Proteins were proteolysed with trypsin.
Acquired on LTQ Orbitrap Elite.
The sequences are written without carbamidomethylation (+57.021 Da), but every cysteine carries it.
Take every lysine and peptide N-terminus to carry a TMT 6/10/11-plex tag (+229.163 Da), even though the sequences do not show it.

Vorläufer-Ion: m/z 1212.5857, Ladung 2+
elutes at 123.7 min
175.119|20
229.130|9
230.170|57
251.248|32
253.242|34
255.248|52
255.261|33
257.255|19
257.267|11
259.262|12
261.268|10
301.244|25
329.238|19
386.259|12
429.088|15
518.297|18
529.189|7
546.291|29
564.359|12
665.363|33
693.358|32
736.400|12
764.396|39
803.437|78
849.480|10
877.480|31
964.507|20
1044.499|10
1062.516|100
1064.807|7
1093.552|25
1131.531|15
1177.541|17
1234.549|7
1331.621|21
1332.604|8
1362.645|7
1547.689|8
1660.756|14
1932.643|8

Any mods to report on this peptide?
Yes; deamidation on N11.

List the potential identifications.
VGCFALSEPGN(deam)GSDAGAASTVAR
Chance of being right: 99%

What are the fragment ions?
* 175.119 = y1
* 229.130 = y2-NH3
* 230.170 = cleaved tag
* 301.244 = a1
* 329.238 = b1
* 386.259 = b2
* 518.297 = a3
* 529.189 = internal-PGN(deam)GSD
* 546.291 = b3
* 665.363 = a4
* 693.358 = b4
* 736.400 = a5
* 764.396 = b5
* 803.437 = y9
* 849.480 = a6
* 877.480 = b6
* 964.507 = b7
* 1044.499 = y12-H2O
* 1062.516 = y12
* 1093.552 = b8
* 1177.541 = y13
* 1331.621 = y15
* 1362.645 = b11
* 1547.689 = y17

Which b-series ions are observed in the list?
b1, b2, b3, b4, b5, b6, b7, b8 and b11.